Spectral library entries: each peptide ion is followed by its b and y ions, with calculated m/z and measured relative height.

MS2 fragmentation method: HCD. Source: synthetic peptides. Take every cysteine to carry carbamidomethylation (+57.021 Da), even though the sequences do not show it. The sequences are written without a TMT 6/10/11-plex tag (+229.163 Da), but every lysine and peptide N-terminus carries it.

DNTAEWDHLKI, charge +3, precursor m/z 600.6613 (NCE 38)
132.102 [20] y1+;
345.197 [110] b1+;
370.255 [250] y4++;
427.768 [50] y5++;
459.240 [100] b2+;
489.360 [1000] y2+;
520.808 [40] y6++;
560.288 [280] b3+;
599.770 [200] b8++;
602.444 [620] y3+;
631.325 [330] b4+;
656.312 [30] b9++;
739.503 [160] y4+;
760.367 [550] b5+;
854.530 [90] y5+;
946.447 [60] b6+;
1040.609 [30] y6+;
1061.474 [380] b7+

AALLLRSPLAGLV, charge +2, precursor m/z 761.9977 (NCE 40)
118.086 [70] y1+;
231.170 [140] y2+;
288.192 [20] y3+;
301.207 [770] b1+;
359.229 [20] y4+;
372.244 [640] b2+;
434.303 [550] b6++;
477.819 [170] b7++;
485.328 [670] b3+;
526.345 [90] b8++;
569.366 [140] y6+;
582.887 [340] b9++;
598.413 [1000] b4+;
618.406 [360] b10++;
646.916 [830] b11++;
656.398 [40] y7+;
703.458 [340] b12++;
711.497 [470] b5+;
812.499 [110] y8+;
867.598 [50] b6+;
925.583 [230] y9+;
954.630 [40] b7+;
1038.667 [200] y10+;
1151.751 [240] y11+;
1164.767 [40] b9+;
1222.788 [460] y12+;
1235.804 [40] b10+;
1292.825 [120] b11+

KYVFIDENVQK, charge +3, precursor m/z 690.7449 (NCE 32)
252.671 [20] y2++;
294.218 [50] b1++;
302.205 [30] y3++;
375.749 [150] b2++;
376.276 [290] y1+;
425.284 [490] b3++;
498.818 [580] b4++;
504.334 [680] y2+;
555.360 [390] b5++;
587.428 [40] b1+;
603.403 [230] y3+;
612.873 [1000] b6++;
677.395 [530] b7++;
717.446 [230] y4+;
734.416 [860] b8++;
750.491 [40] b2+;
783.950 [360] b9++;
846.488 [300] y5+;
847.980 [130] b10++;
849.560 [60] b3+;
961.515 [380] y6+;
996.628 [100] b4+;
1074.599 [130] y7+;
1109.712 [50] b5+;
1221.668 [170] y8+;
1224.739 [90] b6+;
1320.736 [30] y9+;
1353.782 [50] b7+;
1467.825 [50] b8+;
1483.799 [30] y10+;
1566.893 [20] b9+

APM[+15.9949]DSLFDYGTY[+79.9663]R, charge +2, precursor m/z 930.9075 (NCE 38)
175.119 [220] y1+;
301.207 [1000] b1+;
398.260 [50] b2+;
418.149 [60] y2+;
519.196 [20] y3+;
576.218 [150] y4+;
660.322 [130] b4+;
739.281 [930] y5+;
747.354 [30] b5+;
780.807 [10] y12++;
854.308 [70] y6+;
860.439 [20] b6+;
1001.376 [80] y7+;
1114.460 [50] y8+;
1122.534 [60] b8+;
1201.493 [210] y9+;
1316.520 [50] y10+

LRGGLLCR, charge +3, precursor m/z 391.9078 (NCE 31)
175.119 [670] y1+;
224.620 [100] y3++;
250.181 [270] b2++;
281.163 [40] y4++;
307.203 [80] b4++;
335.150 [580] y2+;
343.254 [190] b1+;
363.745 [390] b5++;
416.235 [80] y7++;
420.287 [610] b6++;
448.234 [1000] y3+;
500.302 [270] b7++;
561.318 [150] y4+;
618.339 [150] y5+;
675.361 [470] y6+;
726.482 [130] b5+;
839.566 [60] b6+

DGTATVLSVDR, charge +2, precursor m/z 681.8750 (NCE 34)
175.119 [430] y1+;
290.146 [20] y2+;
345.197 [1000] b1+;
389.214 [10] y3+;
402.219 [20] b2+;
476.246 [20] y4+;
503.266 [20] b3+;
574.303 [30] b4+;
589.330 [20] y5+;
675.351 [80] b5+;
688.399 [10] y6+;
774.419 [110] b6+;
789.446 [20] y7+;
860.484 [20] y8+;
887.504 [70] b7+;
961.531 [10] y9+;
974.536 [60] b8+;
1018.553 [540] y10+;
1188.631 [130] b10+